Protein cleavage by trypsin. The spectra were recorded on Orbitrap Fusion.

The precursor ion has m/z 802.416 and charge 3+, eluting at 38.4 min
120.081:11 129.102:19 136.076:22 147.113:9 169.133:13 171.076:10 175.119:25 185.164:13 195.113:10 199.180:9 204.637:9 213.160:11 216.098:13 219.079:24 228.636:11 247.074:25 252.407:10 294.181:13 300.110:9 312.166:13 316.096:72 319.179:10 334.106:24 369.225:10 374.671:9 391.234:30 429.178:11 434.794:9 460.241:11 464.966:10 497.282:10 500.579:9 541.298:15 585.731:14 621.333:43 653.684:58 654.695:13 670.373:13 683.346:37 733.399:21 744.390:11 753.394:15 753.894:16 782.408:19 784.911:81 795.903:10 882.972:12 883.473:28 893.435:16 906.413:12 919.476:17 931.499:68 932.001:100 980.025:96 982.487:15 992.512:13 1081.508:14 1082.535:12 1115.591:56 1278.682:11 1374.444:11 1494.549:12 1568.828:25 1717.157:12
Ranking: {"DMSIPPPVPNEIPVHVGEQPPR": 0.99}
Matched intensity: 56%
Peaks accounted for:
y17^2 M+1 932.001
y18^2 980.025
y14^2 784.911
b3-H2O 316.096
y17^2 931.499
y10 1115.591
y6 683.346
internal PPPV 391.234
y1 175.119
b2 247.074
y14 1568.828
a2 219.079
b3 334.106
y7 782.408
y8 919.476
internal PPV 294.181
y16^2 882.972
y8^2 460.241
b4-H2O 429.178
y3 369.225
y4 497.282
internal PP 195.113